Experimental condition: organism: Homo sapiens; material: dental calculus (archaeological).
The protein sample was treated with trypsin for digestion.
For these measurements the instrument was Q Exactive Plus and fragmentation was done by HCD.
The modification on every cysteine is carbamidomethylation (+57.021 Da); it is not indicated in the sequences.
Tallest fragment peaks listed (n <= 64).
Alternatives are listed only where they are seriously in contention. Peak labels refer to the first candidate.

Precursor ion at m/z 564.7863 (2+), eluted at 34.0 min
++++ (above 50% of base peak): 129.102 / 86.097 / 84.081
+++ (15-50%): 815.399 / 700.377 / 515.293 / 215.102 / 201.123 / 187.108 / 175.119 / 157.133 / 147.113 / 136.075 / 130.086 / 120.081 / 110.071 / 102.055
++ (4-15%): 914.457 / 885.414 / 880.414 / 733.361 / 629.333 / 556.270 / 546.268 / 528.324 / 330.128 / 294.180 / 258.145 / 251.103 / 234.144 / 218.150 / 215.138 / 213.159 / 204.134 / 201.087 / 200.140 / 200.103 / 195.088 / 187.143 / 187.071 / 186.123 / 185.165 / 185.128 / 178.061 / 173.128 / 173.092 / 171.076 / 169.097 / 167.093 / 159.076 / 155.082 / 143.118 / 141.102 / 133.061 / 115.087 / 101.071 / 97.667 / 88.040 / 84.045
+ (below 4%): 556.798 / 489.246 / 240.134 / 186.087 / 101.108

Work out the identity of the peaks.
175.119 = y1 +R | 515.293 = y5 | 629.333 = y6 +N | 700.377 = y7 +A | 815.399 = y8 +D | 215.102 = b2 +VD | 187.108 = a2 | 556.270 = parent-NH3++ | 88.040 = immonium D

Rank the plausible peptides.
{"VDVDANPATAR": "99%"}

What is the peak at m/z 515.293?
m/z 515.293 is identified as y5, representing the last 5 residues (PATAR), charge 1+.